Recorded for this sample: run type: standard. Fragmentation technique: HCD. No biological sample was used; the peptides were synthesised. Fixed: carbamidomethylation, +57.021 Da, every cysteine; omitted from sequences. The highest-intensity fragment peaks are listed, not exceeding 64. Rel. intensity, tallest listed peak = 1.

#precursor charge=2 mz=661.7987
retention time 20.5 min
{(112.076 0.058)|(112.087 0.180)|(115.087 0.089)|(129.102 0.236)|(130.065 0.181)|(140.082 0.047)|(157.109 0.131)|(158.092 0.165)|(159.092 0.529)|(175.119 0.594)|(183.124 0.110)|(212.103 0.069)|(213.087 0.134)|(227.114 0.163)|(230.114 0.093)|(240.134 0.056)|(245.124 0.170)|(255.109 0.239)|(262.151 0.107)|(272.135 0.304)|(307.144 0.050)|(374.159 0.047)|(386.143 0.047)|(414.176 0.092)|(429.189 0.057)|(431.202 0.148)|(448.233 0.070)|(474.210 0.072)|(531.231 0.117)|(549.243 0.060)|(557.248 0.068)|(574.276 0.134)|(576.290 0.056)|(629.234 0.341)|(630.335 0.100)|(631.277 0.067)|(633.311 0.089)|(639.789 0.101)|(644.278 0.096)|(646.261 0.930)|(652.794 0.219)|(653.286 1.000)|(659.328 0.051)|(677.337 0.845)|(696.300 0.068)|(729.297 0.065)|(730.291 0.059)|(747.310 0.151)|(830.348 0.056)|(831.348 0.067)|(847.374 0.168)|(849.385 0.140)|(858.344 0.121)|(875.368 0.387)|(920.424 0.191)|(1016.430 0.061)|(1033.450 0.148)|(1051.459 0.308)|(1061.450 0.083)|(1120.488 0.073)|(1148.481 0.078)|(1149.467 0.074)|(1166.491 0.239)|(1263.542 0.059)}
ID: RDMAGDTQWSR
Certainty: firm
Chemical formula: C53H83N19O19S
Theoretical neutral mass: 1321.5833 Da
Mass error: -0.4 ppm
Observed mass: 1321.583 Da
Order not shown by the fragments: none
Fragment annotation:
| m/z | ion |
|---|---|
| 175.119 | y1+ |
| 262.151 | y2+ |
| 448.233 | y3+ |
| 576.290 | y4+ |
| 677.337 | y5+ |
| 849.385 | y7+ |
| 920.424 | y8+ |
| 1051.459 | y9+ |
| 1166.491 | y10+ |
| 272.135 | b2+ |
| 474.210 | b4+ |
| 531.231 | b5+ |
| 646.261 | b6+ |
| 747.310 | b7+ |
| 374.159 | b7++ |
| 875.368 | b8+ |
| 1061.450 | b9+ |
| 1148.481 | b10+ |
| 157.109 | y1-H2O+ |
| 158.092 | y1-NH3+ |
| 245.124 | y2-NH3+ |
| 431.202 | y3-NH3+ |
| 659.328 | y5-H2O+ |
| 1033.450 | y9-H2O+ |
| 1149.467 | y10-NH3+ |
| 255.109 | b2-NH3+ |
| 629.234 | b6-NH3+ |
| 729.297 | b7-H2O+ |
| 858.344 | b8-NH3+ |
| 847.374 | a8+ |
| 1120.488 | a10+ |
| 652.794 | p-H2O++ |
| 653.286 | p-NH3++ |
| 212.103 | internal TQ-H2O |
| 230.114 | internal TQ |
| 112.087 | Imm-R-NH3 |
| 159.092 | Imm-W |